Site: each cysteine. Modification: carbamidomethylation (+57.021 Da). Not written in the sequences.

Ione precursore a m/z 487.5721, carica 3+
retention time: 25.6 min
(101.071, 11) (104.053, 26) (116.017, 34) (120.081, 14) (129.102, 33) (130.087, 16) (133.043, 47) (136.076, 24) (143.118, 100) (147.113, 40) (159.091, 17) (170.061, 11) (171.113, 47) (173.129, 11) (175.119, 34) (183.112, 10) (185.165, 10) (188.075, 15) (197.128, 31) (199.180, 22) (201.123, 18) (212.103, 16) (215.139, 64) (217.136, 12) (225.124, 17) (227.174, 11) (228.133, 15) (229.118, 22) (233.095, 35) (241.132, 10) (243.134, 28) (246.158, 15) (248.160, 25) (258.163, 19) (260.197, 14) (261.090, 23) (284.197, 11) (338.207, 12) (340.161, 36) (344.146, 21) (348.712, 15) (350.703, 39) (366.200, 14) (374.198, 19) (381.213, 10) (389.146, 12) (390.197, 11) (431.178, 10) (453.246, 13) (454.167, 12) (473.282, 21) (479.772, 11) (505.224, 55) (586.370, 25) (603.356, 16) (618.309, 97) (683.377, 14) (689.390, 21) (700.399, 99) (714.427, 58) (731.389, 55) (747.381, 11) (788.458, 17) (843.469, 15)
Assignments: 101.071 -> Imm-Q, 129.102 -> y1-18, 130.087 -> y1-17, 133.043 -> Imm-C(cam), 143.118 -> a2, 147.113 -> y1, 171.113 -> b2, 248.160 -> y2, 284.197 -> b3, 340.161 -> internal-PNQ, 344.146 -> internal-LDD, 350.703 -> y6^2, 381.213 -> b4-18, 431.178 -> internal-LDDS, 453.246 -> internal-PNQL, 683.377 -> y6-17, 700.399 -> y6
Rank 1: AVLDDSCPNQLTK
Assignment confidence: 50%
Other possibilities: AVLDDSCPNQITK 50%

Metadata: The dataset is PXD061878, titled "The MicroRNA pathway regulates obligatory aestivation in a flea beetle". Source organism: Psylliodes chrysocephalus. Conditions of this sample: material: whole body, adult females (pool of 4). Cleaved with trypsin. Fragmentation was carried out by HCD, with Q Exactive as the instrument.